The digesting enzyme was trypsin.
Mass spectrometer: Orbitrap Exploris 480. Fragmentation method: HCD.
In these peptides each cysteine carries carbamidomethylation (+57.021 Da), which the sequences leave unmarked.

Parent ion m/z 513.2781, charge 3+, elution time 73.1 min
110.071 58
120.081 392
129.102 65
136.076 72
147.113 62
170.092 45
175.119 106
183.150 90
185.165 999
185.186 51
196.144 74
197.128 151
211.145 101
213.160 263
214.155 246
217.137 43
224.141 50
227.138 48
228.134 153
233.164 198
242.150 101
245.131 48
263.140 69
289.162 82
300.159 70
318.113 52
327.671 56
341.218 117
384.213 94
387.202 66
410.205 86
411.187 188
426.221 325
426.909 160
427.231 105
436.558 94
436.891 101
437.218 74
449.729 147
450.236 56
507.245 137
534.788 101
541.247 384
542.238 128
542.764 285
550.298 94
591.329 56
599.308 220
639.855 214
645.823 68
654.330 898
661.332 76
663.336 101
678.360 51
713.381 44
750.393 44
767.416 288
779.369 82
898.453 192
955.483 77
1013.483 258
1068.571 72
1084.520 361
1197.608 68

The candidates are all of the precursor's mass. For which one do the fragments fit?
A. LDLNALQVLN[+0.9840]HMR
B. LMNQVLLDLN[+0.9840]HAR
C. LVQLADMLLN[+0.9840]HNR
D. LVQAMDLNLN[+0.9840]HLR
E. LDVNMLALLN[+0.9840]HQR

It's C: LVQLADMLLN[+0.9840]HNR.

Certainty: 0.99
Explained peaks:
- Imm-H, 110.07
- y1, 175.12
- a2, 185.17
- b2, 213.16
- internal QL-CO, 214.16
- internal ML-CO, 217.14
- internal VQ, 228.13
- internal QL, 242.15
- internal ML, 245.13
- y2, 289.16
- internal ADM, 318.11
- y5^2, 327.67
- b3, 341.22
- y6^2, 384.21
- y3, 426.22
- y7^2, 449.73
- y8^2, 507.25
- y4, 541.25
- y9^2, 542.76
- y10^2, 599.31
- y5, 654.33
- y11^2, 663.34
- y6-NH3, 750.39
- y6, 767.42
- y7, 898.45
- y8, 1013.48
- y9, 1084.52
- y10, 1197.61